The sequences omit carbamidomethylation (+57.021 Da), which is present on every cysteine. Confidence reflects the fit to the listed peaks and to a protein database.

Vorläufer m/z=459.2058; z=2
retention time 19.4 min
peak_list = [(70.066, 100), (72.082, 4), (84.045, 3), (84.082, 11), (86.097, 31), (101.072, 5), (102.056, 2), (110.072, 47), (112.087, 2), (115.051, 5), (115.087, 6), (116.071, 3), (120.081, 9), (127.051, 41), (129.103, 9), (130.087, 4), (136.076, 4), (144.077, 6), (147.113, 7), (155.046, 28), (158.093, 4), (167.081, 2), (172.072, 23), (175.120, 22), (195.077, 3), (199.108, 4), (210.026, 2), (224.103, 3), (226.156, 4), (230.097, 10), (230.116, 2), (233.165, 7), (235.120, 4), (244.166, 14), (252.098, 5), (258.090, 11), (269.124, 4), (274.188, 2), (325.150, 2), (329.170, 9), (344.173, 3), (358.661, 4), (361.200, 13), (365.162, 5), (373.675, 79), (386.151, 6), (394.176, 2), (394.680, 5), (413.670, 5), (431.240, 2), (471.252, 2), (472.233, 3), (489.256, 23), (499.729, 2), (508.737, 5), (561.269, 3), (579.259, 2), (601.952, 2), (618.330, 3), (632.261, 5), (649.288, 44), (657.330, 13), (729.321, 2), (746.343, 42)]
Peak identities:
175.120 → y1 +R
361.200 → y2 +W
489.256 → y3 +Q
649.288 → y4 +C
325.150 → y4^2+
746.343 → y5 +P
373.675 → y5^2+
172.072 → b2 +GN
269.124 → b3 +P
158.093 → y1-NH3
344.173 → y2-NH3
472.233 → y3-NH3
632.261 → y4-NH3
729.321 → y5-NH3
365.162 → y5-NH3^2+
155.046 → b2-NH3
252.098 → b3-NH3
144.077 → a2
230.097 → internal-PC-CO
258.090 → internal-PC
386.151 → internal-PCQ
70.066 → P immonium
84.045 → Q-NH3 immonium
101.072 → Q immonium
112.087 → R-NH3 immonium
Top candidate: GNPCQWR (99%)
Modifications: only the fixed ones; Monoisotopic mass: 916.3974 Da; Bond coverage: 5 of 6; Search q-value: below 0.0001; Source protein: Uncharacterized protein (FUG_LOCUS356340, A0A2H3FGB4); Protein positions: 149-155; Measured neutral mass: 916.397 Da

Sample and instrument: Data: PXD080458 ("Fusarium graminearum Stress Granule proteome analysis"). Species: Fusarium graminearum. Sample conditions: extract: stress granule-enriched fraction. The digesting enzyme was trypsin. Instrument for these spectra: Q Exactive.